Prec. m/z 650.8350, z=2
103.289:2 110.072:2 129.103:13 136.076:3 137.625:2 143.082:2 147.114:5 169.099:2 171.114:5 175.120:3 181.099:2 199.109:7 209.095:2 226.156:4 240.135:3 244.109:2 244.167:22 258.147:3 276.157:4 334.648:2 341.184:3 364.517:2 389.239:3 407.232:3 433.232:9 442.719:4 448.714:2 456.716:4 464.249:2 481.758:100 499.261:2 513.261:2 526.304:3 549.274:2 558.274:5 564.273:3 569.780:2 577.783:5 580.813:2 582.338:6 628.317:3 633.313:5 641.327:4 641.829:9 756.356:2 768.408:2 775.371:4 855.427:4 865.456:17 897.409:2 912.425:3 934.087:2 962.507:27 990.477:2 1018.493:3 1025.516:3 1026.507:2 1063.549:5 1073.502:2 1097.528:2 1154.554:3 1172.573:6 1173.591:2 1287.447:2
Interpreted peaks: y1 (147.114); y2 (276.157); y3 (389.239); y4 (526.304); y5 (641.327); y6 (756.356); y7 (855.427); y9 2+ (558.274); y10 (1172.573); b7 (775.371); b8 (912.425); b8 2+ (456.716); b9 (1025.516); b9 2+ (513.261); b10 (1154.554); b10 2+ (577.783); y1-H2O (129.103); y2-H2O (258.147); y9-H2O (1097.528); y9-H2O 2+ (549.274); b2-NH3 (169.099); precursor-H2O 2+ (641.829); immonium H (110.072)
Suggested sequence: KGP(ox)FVDDHLEK
Conf.: uncertain, 50%
Neutral mass: 1299.655 Da

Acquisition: Recorded for this sample: material: cells; genotype: wild type; treatment: electron donor: ethanol; dose: 20 mM; medium: sulfate basal medium with cobalt and vitamin B12; time: mid-exponential phase. Cleaved with trypsin. MS2 spectra: HCD, acquired on Orbitrap Exploris 480.